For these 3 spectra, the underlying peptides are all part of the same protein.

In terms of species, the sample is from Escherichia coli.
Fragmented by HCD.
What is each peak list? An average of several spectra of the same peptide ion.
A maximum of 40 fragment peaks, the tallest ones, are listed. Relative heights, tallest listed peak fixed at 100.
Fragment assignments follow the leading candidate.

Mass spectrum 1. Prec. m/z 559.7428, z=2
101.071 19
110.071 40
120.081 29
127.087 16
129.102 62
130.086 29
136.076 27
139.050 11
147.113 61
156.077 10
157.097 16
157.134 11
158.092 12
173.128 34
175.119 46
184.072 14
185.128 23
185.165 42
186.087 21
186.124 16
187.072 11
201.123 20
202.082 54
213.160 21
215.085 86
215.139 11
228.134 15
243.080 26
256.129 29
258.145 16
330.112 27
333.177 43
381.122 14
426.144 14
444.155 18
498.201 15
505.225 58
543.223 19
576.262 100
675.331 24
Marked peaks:
* 147.11 = y(1)
* 333.18 = y(3)
* 505.23 = y(5)
* 576.26 = y(6)
* 675.33 = y(7)
* 243.08 = b(2)
* 330.11 = b(3)
* 444.16 = b(4)
* 543.22 = b(5)
* 129.10 = y(1)-H2O
* 130.09 = y(1)-NH3
* 258.15 = y(2)-H2O
* 426.14 = b(4)-H2O
* 215.09 = a(2)
* 184.07 = internal-SN-H2O
* 187.07 = internal-GE
* 202.08 = internal-SN
* 228.13 = internal-VAG
Peptide matches:
1) C[Pyro-carbamidomethyl]VSNVAGDGEK [99%]

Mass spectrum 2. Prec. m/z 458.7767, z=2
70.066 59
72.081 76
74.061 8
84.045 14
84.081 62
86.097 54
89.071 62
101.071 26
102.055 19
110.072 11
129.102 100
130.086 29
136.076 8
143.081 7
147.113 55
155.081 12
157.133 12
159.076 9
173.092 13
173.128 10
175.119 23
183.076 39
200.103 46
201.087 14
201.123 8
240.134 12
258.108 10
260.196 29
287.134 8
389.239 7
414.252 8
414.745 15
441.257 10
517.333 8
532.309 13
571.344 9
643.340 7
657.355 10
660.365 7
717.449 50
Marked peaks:
* 147.11 = y(1)
* 260.20 = y(2)
* 389.24 = y(3)
* 517.33 = y(4)
* 717.45 = y(6)
* 200.10 = b(2)
* 287.13 = b(3)
* 657.36 = b(6)
* 129.10 = y(1)-H2O
* 130.09 = y(1)-NH3
* 414.25 = y(7)-H2O^2
* 414.75 = y(7)-NH3^2
* 183.08 = b(2)-NH3
* 84.05 = imm. E-H2O
* 84.08 = imm. K-NH3
* 86.10 = imm. L/I
* 101.07 = imm. Q
* 102.06 = imm. E
Peptide matches:
1) AQSLKEIK [99%]

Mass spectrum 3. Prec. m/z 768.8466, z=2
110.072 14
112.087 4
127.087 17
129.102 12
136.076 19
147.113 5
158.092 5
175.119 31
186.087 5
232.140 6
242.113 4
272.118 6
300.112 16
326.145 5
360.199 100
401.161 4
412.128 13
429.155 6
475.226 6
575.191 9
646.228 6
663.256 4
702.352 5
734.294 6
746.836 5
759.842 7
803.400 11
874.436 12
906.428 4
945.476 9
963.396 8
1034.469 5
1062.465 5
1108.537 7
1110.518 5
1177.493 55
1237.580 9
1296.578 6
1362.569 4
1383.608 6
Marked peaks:
* 175.12 = y(1)
* 360.20 = y(3)
* 475.23 = y(4)
* 702.35 = y(6)
* 803.40 = y(7)
* 874.44 = y(8)
* 945.48 = y(9)
* 1108.54 = y(10)
* 1237.58 = y(11)
* 300.11 = b(2)
* 429.16 = b(3)
* 663.26 = b(5)
* 734.29 = b(6)
* 963.40 = b(8)
* 1062.47 = b(9)
* 1177.49 = b(10)
* 1362.57 = b(12)
* 158.09 = y(1)-NH3
* 412.13 = b(3)-NH3
* 575.19 = b(4)-NH3
* 646.23 = b(5)-NH3
* 272.12 = a(2)
* 401.16 = a(3)
* 1034.47 = a(9)
* 759.84 = precursor-H2O^2
* 186.09 = internal-GQ
* 112.09 = imm. R-NH3
* 136.08 = imm. Y
Peptide matches:
1) C[Pyro-carbamidomethyl]REYAATQVDGQR [99%]

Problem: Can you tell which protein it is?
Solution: Isoleucine--tRNA ligase (ileS, P00956).

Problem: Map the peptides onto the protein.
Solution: CREYAATQVDGQR (126-138), AQSLKEIK (432-439), CVSNVAGDGEK (924-934).

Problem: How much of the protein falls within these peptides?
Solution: 32 of 938 residues, which is 3%.